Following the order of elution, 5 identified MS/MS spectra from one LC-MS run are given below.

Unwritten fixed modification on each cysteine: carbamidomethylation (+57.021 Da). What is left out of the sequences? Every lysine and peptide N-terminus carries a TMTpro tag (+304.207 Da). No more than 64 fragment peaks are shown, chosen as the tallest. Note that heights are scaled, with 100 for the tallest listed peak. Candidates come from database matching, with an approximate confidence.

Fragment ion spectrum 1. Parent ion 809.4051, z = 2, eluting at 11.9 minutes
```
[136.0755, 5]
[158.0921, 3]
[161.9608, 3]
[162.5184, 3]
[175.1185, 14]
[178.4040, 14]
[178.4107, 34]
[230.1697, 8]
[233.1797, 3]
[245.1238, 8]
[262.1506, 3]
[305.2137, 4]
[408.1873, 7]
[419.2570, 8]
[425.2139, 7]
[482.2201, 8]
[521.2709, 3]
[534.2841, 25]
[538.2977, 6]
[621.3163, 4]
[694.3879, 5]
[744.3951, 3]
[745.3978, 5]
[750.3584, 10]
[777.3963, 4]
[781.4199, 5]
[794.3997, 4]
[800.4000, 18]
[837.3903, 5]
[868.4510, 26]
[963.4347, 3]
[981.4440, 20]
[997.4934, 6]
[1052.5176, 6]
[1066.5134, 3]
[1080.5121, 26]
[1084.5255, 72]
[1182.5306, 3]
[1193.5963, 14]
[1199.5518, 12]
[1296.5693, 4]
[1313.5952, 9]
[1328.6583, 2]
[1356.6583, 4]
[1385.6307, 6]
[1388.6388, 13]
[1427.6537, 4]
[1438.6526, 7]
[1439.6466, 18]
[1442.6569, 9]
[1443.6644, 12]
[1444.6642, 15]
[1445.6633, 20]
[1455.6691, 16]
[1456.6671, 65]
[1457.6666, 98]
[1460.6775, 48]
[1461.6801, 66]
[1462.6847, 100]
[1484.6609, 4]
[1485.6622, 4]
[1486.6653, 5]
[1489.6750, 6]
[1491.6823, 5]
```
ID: NDSESSGVLYSR
Estimated confidence: very strong, 99%
Fragment ions:
```
[136.0755, 5] [imm Y]
[158.0921, 3] [y(1)-NH3]
[161.9608, 3] [?]
[162.5184, 3] [?]
[175.1185, 14] [y(1)]
[178.4040, 14] [?]
[178.4107, 34] [?]
[230.1697, 8] [?]
[233.1797, 3] [?]
[245.1238, 8] [y(2)-NH3]
[262.1506, 3] [y(2)]
[305.2137, 4] [intact tag]
[408.1873, 7] [y(3)-NH3]
[419.2570, 8] [b(1)]
[425.2139, 7] [y(3)]
[482.2201, 8] [?]
[521.2709, 3] [y(4)-NH3]
[534.2841, 25] [b(2)]
[538.2977, 6] [y(4)]
[621.3163, 4] [b(3)]
[694.3879, 5] [y(6)]
[744.3951, 3] [?]
[745.3978, 5] [?]
[750.3584, 10] [b(4)]
[777.3963, 4] [?]
[781.4199, 5] [y(7)]
[794.3997, 4] [?]
[800.4000, 18] [precursor-H2O²⁺]
[837.3903, 5] [b(5)]
[868.4510, 26] [y(8)]
[963.4347, 3] [b(7)-H2O]
[981.4440, 20] [b(7)]
[997.4934, 6] [y(9)]
[1052.5176, 6] [a(8)]
[1066.5134, 3] [y(10)-H2O]
[1080.5121, 26] [b(8)]
[1084.5255, 72] [y(10)]
[1182.5306, 3] [y(11)-NH3]
[1193.5963, 14] [b(9)]
[1199.5518, 12] [y(11)]
[1296.5693, 4] [?]
[1313.5952, 9] [?]
[1328.6583, 2] [a(10)]
[1356.6583, 4] [b(10)]
[1385.6307, 6] [?]
[1388.6388, 13] [?]
[1427.6537, 4] [?]
[1438.6526, 7] [?]
[1439.6466, 18] [?]
[1442.6569, 9] [?]
[1443.6644, 12] [?]
[1444.6642, 15] [?]
[1445.6633, 20] [?]
[1455.6691, 16] [?]
[1456.6671, 65] [?]
[1457.6666, 98] [?]
[1460.6775, 48] [?]
[1461.6801, 66] [?]
[1462.6847, 100] [?]
[1484.6609, 4] [?]
[1485.6622, 4] [?]
[1486.6653, 5] [?]
[1489.6750, 6] [?]
[1491.6823, 5] [?]
```

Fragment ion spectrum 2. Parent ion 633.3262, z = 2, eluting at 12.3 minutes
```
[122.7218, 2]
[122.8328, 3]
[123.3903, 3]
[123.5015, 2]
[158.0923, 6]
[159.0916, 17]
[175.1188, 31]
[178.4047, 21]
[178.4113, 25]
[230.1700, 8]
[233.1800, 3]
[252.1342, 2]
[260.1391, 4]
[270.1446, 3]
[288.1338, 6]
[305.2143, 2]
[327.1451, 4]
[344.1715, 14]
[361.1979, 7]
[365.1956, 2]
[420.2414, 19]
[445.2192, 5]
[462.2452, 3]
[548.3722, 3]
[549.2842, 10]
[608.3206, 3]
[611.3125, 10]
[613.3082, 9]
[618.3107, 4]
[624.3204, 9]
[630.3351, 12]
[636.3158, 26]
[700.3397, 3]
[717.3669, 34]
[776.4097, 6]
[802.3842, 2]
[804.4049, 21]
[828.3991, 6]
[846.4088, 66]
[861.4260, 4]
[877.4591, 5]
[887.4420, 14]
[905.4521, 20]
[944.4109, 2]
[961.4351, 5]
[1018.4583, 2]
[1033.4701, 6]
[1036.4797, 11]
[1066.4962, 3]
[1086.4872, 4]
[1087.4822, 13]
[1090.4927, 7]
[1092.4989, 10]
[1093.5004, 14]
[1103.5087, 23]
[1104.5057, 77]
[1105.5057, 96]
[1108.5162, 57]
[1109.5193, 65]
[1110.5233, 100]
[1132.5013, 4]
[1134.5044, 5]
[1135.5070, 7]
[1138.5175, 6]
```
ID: DESPATWR
Estimated confidence: very strong, 99%
Fragment ions:
```
[122.7218, 2] [?]
[122.8328, 3] [?]
[123.3903, 3] [?]
[123.5015, 2] [?]
[158.0923, 6] [y(1)-NH3]
[159.0916, 17] [imm W]
[175.1188, 31] [y(1)]
[178.4047, 21] [?]
[178.4113, 25] [?]
[230.1700, 8] [?]
[233.1800, 3] [?]
[252.1342, 2] [int(PAT-H2O)]
[260.1391, 4] [?]
[270.1446, 3] [int(PAT)]
[288.1338, 6] [?]
[305.2143, 2] [intact tag]
[327.1451, 4] [?]
[344.1715, 14] [y(2)-NH3]
[361.1979, 7] [y(2)]
[365.1956, 2] [?]
[420.2414, 19] [b(1)]
[445.2192, 5] [y(3)-NH3]
[462.2452, 3] [y(3)]
[548.3722, 3] [?]
[549.2842, 10] [b(2)]
[608.3206, 3] [a(3)]
[611.3125, 10] [?]
[613.3082, 9] [y(5)-NH3]
[618.3107, 4] [b(3)-H2O]
[624.3204, 9] [precursor-H2O²⁺]
[630.3351, 12] [y(5)]
[636.3158, 26] [b(3)]
[700.3397, 3] [y(6)-NH3]
[717.3669, 34] [y(6)]
[776.4097, 6] [a(5)]
[802.3842, 2] [?]
[804.4049, 21] [b(5)]
[828.3991, 6] [y(7)-H2O]
[846.4088, 66] [y(7)]
[861.4260, 4] [?]
[877.4591, 5] [a(6)]
[887.4420, 14] [b(6)-H2O]
[905.4521, 20] [b(6)]
[944.4109, 2] [?]
[961.4351, 5] [?]
[1018.4583, 2] [?]
[1033.4701, 6] [?]
[1036.4797, 11] [?]
[1066.4962, 3] [?]
[1086.4872, 4] [?]
[1087.4822, 13] [?]
[1090.4927, 7] [?]
[1092.4989, 10] [?]
[1093.5004, 14] [?]
[1103.5087, 23] [?]
[1104.5057, 77] [?]
[1105.5057, 96] [?]
[1108.5162, 57] [?]
[1109.5193, 65] [?]
[1110.5233, 100] [?]
[1132.5013, 4] [?]
[1134.5044, 5] [?]
[1135.5070, 7] [?]
[1138.5175, 6] [?]
```

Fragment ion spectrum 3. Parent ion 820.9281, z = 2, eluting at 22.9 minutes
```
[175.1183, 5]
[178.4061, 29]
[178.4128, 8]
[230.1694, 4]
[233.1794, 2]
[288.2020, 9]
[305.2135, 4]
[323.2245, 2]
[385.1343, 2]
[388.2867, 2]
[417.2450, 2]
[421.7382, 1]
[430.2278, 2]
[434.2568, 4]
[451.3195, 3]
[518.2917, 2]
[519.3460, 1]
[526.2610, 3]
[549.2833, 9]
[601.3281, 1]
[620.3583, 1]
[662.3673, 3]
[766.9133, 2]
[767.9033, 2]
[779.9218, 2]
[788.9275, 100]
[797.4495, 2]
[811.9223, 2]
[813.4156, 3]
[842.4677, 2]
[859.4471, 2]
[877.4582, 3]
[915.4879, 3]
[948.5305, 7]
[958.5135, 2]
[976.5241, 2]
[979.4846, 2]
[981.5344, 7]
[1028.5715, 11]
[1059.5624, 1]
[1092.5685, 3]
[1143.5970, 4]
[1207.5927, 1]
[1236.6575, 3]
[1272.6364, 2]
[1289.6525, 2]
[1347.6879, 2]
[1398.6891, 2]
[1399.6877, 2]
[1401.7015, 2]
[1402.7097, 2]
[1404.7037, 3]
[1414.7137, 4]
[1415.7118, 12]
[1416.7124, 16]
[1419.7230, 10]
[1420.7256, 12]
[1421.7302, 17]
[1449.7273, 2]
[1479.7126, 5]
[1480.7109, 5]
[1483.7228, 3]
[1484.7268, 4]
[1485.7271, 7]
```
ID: EDIQSVM[+15.9949]TEIR
Estimated confidence: strong, 90%
Fragment ions:
```
[175.1183, 5] [y(1)]
[178.4061, 29] [?]
[178.4128, 8] [?]
[230.1694, 4] [?]
[233.1794, 2] [?]
[288.2020, 9] [y(2)]
[305.2135, 4] [intact tag]
[323.2245, 2] [?]
[385.1343, 2] [?]
[388.2867, 2] [?]
[417.2450, 2] [y(3)]
[421.7382, 1] [?]
[430.2278, 2] [?]
[434.2568, 4] [b(1)]
[451.3195, 3] [?]
[518.2917, 2] [y(4)]
[519.3460, 1] [?]
[526.2610, 3] [?]
[549.2833, 9] [b(2)]
[601.3281, 1] [y(5)-CH4SO]
[620.3583, 1] [?]
[662.3673, 3] [b(3)]
[766.9133, 2] [?]
[767.9033, 2] [?]
[779.9218, 2] [?]
[788.9275, 100] [precursor-CH4SO²⁺]
[797.4495, 2] [?]
[811.9223, 2] [precursor-H2O²⁺]
[813.4156, 3] [?]
[842.4677, 2] [?]
[859.4471, 2] [b(5)-H2O]
[877.4582, 3] [b(5)]
[915.4879, 3] [y(8)-CH4SO]
[948.5305, 7] [a(6)]
[958.5135, 2] [b(6)-H2O]
[976.5241, 2] [b(6)]
[979.4846, 2] [y(8)]
[981.5344, 7] [?]
[1028.5715, 11] [y(9)-CH4SO]
[1059.5624, 1] [b(7)-CH4SO]
[1092.5685, 3] [y(9)]
[1143.5970, 4] [y(10)-CH4SO]
[1207.5927, 1] [y(10)]
[1236.6575, 3] [?]
[1272.6364, 2] [?]
[1289.6525, 2] [b(9)-CH4SO]
[1347.6879, 2] [?]
[1398.6891, 2] [?]
[1399.6877, 2] [?]
[1401.7015, 2] [?]
[1402.7097, 2] [?]
[1404.7037, 3] [?]
[1414.7137, 4] [?]
[1415.7118, 12] [?]
[1416.7124, 16] [?]
[1419.7230, 10] [?]
[1420.7256, 12] [?]
[1421.7302, 17] [?]
[1449.7273, 2] [?]
[1479.7126, 5] [?]
[1480.7109, 5] [?]
[1483.7228, 3] [?]
[1484.7268, 4] [?]
[1485.7271, 7] [?]
```

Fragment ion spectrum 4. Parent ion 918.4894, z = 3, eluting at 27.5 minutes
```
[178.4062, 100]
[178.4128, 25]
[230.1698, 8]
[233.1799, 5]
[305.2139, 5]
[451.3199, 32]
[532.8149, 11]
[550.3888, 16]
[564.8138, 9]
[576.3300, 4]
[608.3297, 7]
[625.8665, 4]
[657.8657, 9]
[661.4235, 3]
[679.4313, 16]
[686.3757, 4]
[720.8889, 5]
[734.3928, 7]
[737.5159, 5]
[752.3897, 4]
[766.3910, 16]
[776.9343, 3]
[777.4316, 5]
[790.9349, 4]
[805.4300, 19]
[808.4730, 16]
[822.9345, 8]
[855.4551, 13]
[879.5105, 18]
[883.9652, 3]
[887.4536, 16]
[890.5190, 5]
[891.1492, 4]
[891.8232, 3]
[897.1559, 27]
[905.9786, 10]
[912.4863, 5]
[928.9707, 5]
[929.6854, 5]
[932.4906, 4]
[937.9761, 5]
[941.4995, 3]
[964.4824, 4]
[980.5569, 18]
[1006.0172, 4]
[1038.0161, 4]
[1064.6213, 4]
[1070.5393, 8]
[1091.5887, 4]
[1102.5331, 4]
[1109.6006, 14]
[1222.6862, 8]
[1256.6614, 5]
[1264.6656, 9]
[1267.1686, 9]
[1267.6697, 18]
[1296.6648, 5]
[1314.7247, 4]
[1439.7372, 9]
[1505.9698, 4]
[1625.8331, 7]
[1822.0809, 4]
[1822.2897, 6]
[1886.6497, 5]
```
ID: KM[+15.9949]EDSVGCLETAEEVK
Estimated confidence: very strong, 99%
Fragment ions:
```
[178.4062, 100] [?]
[178.4128, 25] [?]
[230.1698, 8] [?]
[233.1799, 5] [?]
[305.2139, 5] [intact tag]
[451.3199, 32] [y(1)]
[532.8149, 11] [?]
[550.3888, 16] [y(2)]
[564.8138, 9] [b(4)²⁺]
[576.3300, 4] [?]
[608.3297, 7] [b(5)²⁺]
[625.8665, 4] [?]
[657.8657, 9] [b(6)²⁺]
[661.4235, 3] [y(3)-H2O]
[679.4313, 16] [y(3)]
[686.3757, 4] [b(7)²⁺]
[720.8889, 5] [?]
[734.3928, 7] [?]
[737.5159, 5] [b(1)]
[752.3897, 4] [?]
[766.3910, 16] [b(8)²⁺]
[776.9343, 3] [?]
[777.4316, 5] [?]
[790.9349, 4] [?]
[805.4300, 19] [?]
[808.4730, 16] [y(4)]
[822.9345, 8] [b(9)²⁺]
[855.4551, 13] [?]
[879.5105, 18] [y(5)]
[883.9652, 3] [?]
[887.4536, 16] [b(10)²⁺]
[890.5190, 5] [?]
[891.1492, 4] [?]
[891.8232, 3] [?]
[897.1559, 27] [precursor-CH4SO³⁺]
[905.9786, 10] [?]
[912.4863, 5] [precursor-H2O³⁺]
[928.9707, 5] [b(11)-H2O²⁺]
[929.6854, 5] [?]
[932.4906, 4] [?]
[937.9761, 5] [b(11)²⁺]
[941.4995, 3] [?]
[964.4824, 4] [b(12)-H2O²⁺]
[980.5569, 18] [y(6)]
[1006.0172, 4] [?]
[1038.0161, 4] [b(13)²⁺]
[1064.6213, 4] [b(4)-CH4SO]
[1070.5393, 8] [?]
[1091.5887, 4] [y(7)-H2O]
[1102.5331, 4] [b(14)²⁺]
[1109.6006, 14] [y(7)]
[1222.6862, 8] [y(8)]
[1256.6614, 5] [?]
[1264.6656, 9] [?]
[1267.1686, 9] [?]
[1267.6697, 18] [?]
[1296.6648, 5] [?]
[1314.7247, 4] [b(6)]
[1439.7372, 9] [y(10)]
[1505.9698, 4] [?]
[1625.8331, 7] [y(12)]
[1822.0809, 4] [?]
[1822.2897, 6] [?]
[1886.6497, 5] [?]
```

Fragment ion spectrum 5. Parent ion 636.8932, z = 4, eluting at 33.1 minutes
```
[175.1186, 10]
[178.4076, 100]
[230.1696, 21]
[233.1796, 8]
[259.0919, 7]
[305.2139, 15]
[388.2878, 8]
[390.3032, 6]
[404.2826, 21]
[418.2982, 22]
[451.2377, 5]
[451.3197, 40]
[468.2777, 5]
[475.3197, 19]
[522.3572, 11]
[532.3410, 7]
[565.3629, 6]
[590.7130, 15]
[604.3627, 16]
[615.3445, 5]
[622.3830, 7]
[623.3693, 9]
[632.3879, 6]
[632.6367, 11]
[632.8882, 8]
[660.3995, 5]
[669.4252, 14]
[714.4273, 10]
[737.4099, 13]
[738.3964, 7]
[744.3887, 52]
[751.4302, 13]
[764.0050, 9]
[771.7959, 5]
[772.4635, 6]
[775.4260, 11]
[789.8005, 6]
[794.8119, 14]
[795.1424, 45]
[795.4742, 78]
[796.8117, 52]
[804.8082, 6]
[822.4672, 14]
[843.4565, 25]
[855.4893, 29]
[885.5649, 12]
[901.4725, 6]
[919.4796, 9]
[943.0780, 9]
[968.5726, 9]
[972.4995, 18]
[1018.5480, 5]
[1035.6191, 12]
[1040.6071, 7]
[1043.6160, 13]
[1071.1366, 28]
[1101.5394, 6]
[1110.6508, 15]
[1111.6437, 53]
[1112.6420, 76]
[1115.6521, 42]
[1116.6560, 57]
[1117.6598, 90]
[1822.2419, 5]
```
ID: VAGQDGSVVQFKIKR
Estimated confidence: very strong, 99%
Fragment ions:
```
[175.1186, 10] [y(1)]
[178.4076, 100] [?]
[230.1696, 21] [?]
[233.1796, 8] [?]
[259.0919, 7] [?]
[305.2139, 15] [intact tag]
[388.2878, 8] [?]
[390.3032, 6] [?]
[404.2826, 21] [b(1)]
[418.2982, 22] [?]
[451.2377, 5] [?]
[451.3197, 40] [?]
[468.2777, 5] [?]
[475.3197, 19] [b(2)]
[522.3572, 11] [?]
[532.3410, 7] [b(3)]
[565.3629, 6] [?]
[590.7130, 15] [y(10)³⁺]
[604.3627, 16] [?]
[615.3445, 5] [?]
[622.3830, 7] [?]
[623.3693, 9] [?]
[632.3879, 6] [precursor-H2O⁴⁺]
[632.6367, 11] [precursor-NH3⁴⁺]
[632.8882, 8] [precursor-NH3⁴⁺ iso1]
[660.3995, 5] [b(4)]
[669.4252, 14] [?]
[714.4273, 10] [y(14)³⁺]
[737.4099, 13] [?]
[738.3964, 7] [?]
[744.3887, 52] [?]
[751.4302, 13] [?]
[764.0050, 9] [y(7)²⁺]
[771.7959, 5] [?]
[772.4635, 6] [?]
[775.4260, 11] [b(5)]
[789.8005, 6] [?]
[794.8119, 14] [?]
[795.1424, 45] [?]
[795.4742, 78] [?]
[796.8117, 52] [?]
[804.8082, 6] [?]
[822.4672, 14] [?]
[843.4565, 25] [?]
[855.4893, 29] [?]
[885.5649, 12] [y(10)²⁺]
[901.4725, 6] [b(7)-H2O]
[919.4796, 9] [b(7)]
[943.0780, 9] [y(11)²⁺]
[968.5726, 9] [?]
[972.4995, 18] [?]
[1018.5480, 5] [b(8)]
[1035.6191, 12] [y(13)²⁺]
[1040.6071, 7] [?]
[1043.6160, 13] [?]
[1071.1366, 28] [y(14)²⁺]
[1101.5394, 6] [?]
[1110.6508, 15] [?]
[1111.6437, 53] [?]
[1112.6420, 76] [?]
[1115.6521, 42] [?]
[1116.6560, 57] [?]
[1117.6598, 90] [?]
[1822.2419, 5] [?]
```

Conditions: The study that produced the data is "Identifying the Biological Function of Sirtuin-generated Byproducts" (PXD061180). Source species: Homo sapiens. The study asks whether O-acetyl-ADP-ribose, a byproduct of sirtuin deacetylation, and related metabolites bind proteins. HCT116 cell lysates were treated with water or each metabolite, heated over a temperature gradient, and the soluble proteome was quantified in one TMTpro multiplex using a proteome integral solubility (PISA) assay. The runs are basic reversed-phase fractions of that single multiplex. Conditions of this sample: strain: HCT116; material: cell lysate; extract: soluble fraction after 48-58 °C heat gradient; multiplexed treatments: water control, O-acetyl-ADP-ribose, ADP-ribose, nicotinamide, NAD, AMP (1 mM each). The enzyme used for digestion was trypsin. Tandem mass spectra were obtained on Orbitrap Fusion Lumos by means of HCD fragmentation.